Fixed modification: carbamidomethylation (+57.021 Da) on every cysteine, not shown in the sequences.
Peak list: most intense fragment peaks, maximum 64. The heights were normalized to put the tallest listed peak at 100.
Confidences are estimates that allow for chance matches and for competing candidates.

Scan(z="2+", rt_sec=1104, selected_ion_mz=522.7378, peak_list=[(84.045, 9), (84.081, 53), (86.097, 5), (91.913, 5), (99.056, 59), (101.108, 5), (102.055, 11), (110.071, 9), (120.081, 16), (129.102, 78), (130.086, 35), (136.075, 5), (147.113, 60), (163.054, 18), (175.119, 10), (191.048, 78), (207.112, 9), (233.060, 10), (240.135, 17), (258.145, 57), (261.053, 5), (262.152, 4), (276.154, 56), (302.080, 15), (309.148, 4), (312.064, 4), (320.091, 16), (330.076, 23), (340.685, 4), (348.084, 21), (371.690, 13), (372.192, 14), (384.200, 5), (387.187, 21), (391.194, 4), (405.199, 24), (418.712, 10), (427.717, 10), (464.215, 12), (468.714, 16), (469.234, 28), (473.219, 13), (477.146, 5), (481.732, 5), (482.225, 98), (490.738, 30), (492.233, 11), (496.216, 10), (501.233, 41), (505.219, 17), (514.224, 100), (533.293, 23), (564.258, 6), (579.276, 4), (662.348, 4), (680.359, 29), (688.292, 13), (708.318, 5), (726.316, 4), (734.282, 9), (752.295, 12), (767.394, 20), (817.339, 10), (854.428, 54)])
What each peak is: 147.113 -> y1 +K, 276.154 -> y2 +E, 405.199 -> y3 +E, 533.293 -> y4 +K, 680.359 -> y5 +F, 340.685 -> y5^2, 767.394 -> y6 +S, 384.200 -> y6^2, 854.428 -> y7 +S, 427.717 -> y7^2, 191.048 -> b1 +(+43.01)-M(+15.99), 129.102 -> y1-H2O, 130.086 -> y1-NH3, 258.145 -> y2-H2O, 387.187 -> y3-H2O, 662.348 -> y5-H2O, 418.712 -> y7-H2O^2, 752.295 -> b6-NH3, 163.054 -> a1, 490.738 -> parent-CH4SO^2, 514.224 -> parent-NH3^2, 84.045 -> imm. E-H2O, 84.081 -> imm. K-NH3, 101.108 -> imm. K, 102.055 -> imm. E, 120.081 -> imm. F
Peptide matches:
1. (+43.01)-M(+15.99)SSFKEEK	0.99
Modified residues: carbamylation on the N-terminus and oxidation on M1 | Formula: C43H69N11O17S | Calculated monoisotopic mass: 1043.4594 Da | Share of listed intensity explained: 60% | Bond coverage: 7 of 7 | Protein: Scaffold attachment factor B2 (SAFB2, Q14151) | Measured neutral mass: 1043.461 Da | Order not shown by the fragments: none

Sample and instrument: The sample is from Homo sapiens. Conditions of this sample: strain: U2OS; treatment: untreated; time: 0 h; extract: His10-SUMO-2 conjugate purification (denaturing). The proteins underwent trypsin digestion. Fragmentation type: HCD.